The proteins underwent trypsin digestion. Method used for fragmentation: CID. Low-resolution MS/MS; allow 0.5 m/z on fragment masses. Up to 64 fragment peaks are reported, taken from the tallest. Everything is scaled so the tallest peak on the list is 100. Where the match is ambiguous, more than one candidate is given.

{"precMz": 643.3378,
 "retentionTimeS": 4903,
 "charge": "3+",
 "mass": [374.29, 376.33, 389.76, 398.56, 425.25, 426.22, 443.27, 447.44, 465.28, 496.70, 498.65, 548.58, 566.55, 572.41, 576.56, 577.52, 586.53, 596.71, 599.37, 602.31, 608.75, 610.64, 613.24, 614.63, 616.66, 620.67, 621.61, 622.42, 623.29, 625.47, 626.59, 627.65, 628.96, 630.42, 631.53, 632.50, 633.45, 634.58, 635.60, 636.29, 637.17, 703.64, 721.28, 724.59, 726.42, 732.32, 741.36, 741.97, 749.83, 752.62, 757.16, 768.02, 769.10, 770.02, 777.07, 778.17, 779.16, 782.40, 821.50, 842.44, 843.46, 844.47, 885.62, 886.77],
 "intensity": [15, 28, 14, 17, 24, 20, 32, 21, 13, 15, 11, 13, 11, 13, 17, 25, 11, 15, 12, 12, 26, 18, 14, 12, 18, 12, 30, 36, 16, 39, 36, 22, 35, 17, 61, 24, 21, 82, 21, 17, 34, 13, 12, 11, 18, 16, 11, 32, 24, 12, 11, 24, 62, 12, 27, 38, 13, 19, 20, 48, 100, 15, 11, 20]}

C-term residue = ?
The residue is lysine (K).

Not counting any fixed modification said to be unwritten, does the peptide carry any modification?
Yes, it is modified: oxidation on M14 and a TMT 6/10/11-plex tag on K17.

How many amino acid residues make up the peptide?
17 amino acid residues.

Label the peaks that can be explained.
376.33: y1 +K(+229.16), 447.44: y2 +A, 778.17: y12++, 842.44: y14++ +GA, 374.29: b5, 572.41: b7 +PT, 741.36: b15++, 777.07: b16++ +A, 548.58: y8++ or y3

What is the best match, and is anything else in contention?
1) STGGAPTFNVTVTM(+15.99)TAK(+229.16) (probable, 95%)

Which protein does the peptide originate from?
Profilin-1 (Pfn1, P62962), residues 92 to 108.

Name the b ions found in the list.
b5, b7, b15 and b16.